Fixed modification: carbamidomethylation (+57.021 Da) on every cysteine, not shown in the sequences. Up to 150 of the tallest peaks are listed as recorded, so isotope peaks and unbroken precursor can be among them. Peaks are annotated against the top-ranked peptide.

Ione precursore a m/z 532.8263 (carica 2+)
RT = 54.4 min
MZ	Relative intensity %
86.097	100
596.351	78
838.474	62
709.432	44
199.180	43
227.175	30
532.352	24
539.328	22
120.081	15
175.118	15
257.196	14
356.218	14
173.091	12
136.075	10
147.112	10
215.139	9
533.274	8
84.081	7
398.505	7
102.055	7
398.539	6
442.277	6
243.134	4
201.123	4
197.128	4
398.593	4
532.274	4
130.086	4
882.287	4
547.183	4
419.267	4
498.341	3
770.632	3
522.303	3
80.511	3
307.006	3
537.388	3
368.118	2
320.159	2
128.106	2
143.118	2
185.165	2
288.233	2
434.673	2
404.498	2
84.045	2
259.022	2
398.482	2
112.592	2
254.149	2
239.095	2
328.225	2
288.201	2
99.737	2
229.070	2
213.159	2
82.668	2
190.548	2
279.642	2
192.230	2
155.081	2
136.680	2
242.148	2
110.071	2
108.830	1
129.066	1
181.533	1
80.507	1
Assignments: {"175.118": "y(1) +R", "288.201": "y(2) +I", "442.277": "y(4) +PG", "539.328": "y(5) +P", "596.351": "y(6) +G", "709.432": "y(7) +I", "838.474": "y(8) +E", "227.175": "b(2) +LL", "356.218": "b(3) +E", "522.303": "y(5)-NH3", "199.180": "a(2)", "328.225": "a(3)", "155.081": "int(GP)", "215.139": "int(LE-CO)", "243.134": "int(LE)", "84.045": "E-H2O immonium", "86.097": "L/I immonium", "102.055": "E immonium"}
Interpretation: LLEIGPPGIR [secure]
Mods: none
Error: -0.9 ppm
Share of listed intensity explained: 68%
Bond coverage: 7 of 9

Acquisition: The sample material stems from Schistosoma mansoni. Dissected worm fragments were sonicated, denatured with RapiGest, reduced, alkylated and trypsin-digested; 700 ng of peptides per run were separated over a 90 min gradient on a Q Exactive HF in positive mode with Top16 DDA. Experimental condition: material: esophageal fragment of adult worm; time: adult, 45 days after mouse infection. Peptides were generated by digestion with trypsin. The spectra were recorded on Q Exactive HF.